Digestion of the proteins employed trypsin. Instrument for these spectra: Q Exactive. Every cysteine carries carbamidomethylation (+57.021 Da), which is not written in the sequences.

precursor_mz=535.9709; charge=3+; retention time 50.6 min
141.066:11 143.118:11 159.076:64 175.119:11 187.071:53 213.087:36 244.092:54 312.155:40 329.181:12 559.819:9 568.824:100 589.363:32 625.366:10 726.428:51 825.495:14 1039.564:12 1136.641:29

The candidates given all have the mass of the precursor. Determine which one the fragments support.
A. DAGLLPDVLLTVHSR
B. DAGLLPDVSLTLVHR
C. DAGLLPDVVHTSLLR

C: DAGLLPDVVHTSLLR. Compare the matched b and y ions: 7 for A, 7 for B and 9 for C.

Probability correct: 0.99
Peak identities:
* 175.119 = y1
* 589.363 = y5
* 726.428 = y6
* 825.495 = y7
* 1136.641 = y10
* 568.824 = y10^2+
* 625.366 = y11^2+
* 187.071 = b2
* 244.092 = b3
* 559.819 = y10-H2O^2+
* 159.076 = a2
* 213.087 = PD internal
* 312.155 = PDV internal